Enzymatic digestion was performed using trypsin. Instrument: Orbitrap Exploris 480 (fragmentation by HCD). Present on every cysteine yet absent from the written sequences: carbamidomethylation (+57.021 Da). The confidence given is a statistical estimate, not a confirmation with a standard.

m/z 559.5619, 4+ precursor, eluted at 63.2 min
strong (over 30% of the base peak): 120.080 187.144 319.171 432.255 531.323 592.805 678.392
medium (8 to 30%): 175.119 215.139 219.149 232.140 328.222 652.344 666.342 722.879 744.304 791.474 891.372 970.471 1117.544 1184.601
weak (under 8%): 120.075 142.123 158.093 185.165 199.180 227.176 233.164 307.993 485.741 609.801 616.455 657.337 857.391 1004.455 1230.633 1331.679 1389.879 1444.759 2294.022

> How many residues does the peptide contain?
The peptide is 20 residues long.

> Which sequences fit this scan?
TILLPHHADADFLLFVLSGR
Probability correct: 99%
Competing matches: none in contention

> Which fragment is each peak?
* 120.080 = immonium F
* 158.093 = y1-NH3
* 175.119 = y1
* 187.144 = a2
* 199.180 = int IL-CO
* 215.139 = b2
* 227.176 = int IL
* 232.140 = y2
* 319.171 = y3
* 328.222 = b3
* 432.255 = y4
* 531.323 = y5
* 592.805 = b11^2
* 657.337 = b12-H2O^2
* 666.342 = b12^2
* 678.392 = y6
* 722.879 = b13^2
* 791.474 = y7
* 1184.601 = b11
* 1331.679 = b12
* 1444.759 = b13

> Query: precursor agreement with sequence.
Calc. m/z 559.5626, error -1.2 ppm.